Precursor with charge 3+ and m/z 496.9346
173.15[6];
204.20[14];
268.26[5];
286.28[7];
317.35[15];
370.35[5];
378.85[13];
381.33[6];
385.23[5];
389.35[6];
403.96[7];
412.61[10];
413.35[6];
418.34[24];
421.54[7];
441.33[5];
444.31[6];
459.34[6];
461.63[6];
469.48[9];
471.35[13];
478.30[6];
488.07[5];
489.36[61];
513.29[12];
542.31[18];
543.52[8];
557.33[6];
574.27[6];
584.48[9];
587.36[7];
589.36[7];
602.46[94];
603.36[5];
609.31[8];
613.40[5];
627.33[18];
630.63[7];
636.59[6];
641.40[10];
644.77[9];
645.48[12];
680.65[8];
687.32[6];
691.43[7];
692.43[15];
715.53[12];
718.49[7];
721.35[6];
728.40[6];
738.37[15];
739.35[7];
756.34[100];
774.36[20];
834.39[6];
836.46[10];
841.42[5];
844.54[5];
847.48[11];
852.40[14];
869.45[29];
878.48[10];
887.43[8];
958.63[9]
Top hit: EADSKNEILATIGK
Match confidence: 0.99
Chemical formula: C63H109N17O24
Calculated monoisotopic mass: 1487.7831 Da
Matched intensity: 59%
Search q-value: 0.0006
Ions assigned: 173.15 [a2]; 204.20 [y2]; 317.35 [y3]; 378.85 [b7-H2O++]; 385.23 [b4-H2O]; 418.34 [y4]; 444.31 [b8++]; 489.36 [y5]; 513.29 [b5-H2O]; 584.48 [y6-H2O]; 602.46 [y6]; 603.36 [y6 isotope]; 627.33 [b6-H2O]; 644.77 [y12++]; 680.65 [y13++]; 715.53 [y7]; 756.34 [b7-H2O]; 774.36 [b7]; 844.54 [y8]; 869.45 [b8-H2O]; 887.43 [b8]; 958.63 [y9]

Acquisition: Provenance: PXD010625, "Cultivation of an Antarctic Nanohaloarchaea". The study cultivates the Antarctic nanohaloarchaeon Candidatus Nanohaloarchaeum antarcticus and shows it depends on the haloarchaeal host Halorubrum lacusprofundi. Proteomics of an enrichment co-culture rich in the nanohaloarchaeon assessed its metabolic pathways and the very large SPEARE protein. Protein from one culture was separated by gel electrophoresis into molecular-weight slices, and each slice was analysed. Conditions of this sample: run type: fraction series; organism: Candidatus Nanohaloarchaeum antarcticus with Halorubrum lacusprofundi (enrichment co-culture); material: cells (whole cell protein extract); extract: SDS-PAGE gel slice, in-gel trypsin digest; fraction: gel slice 52-95 kDa. Digested with trypsin. Which instrument? Orbitrap Fusion Lumos. Fragment m/z values are accurate only to about 0.5.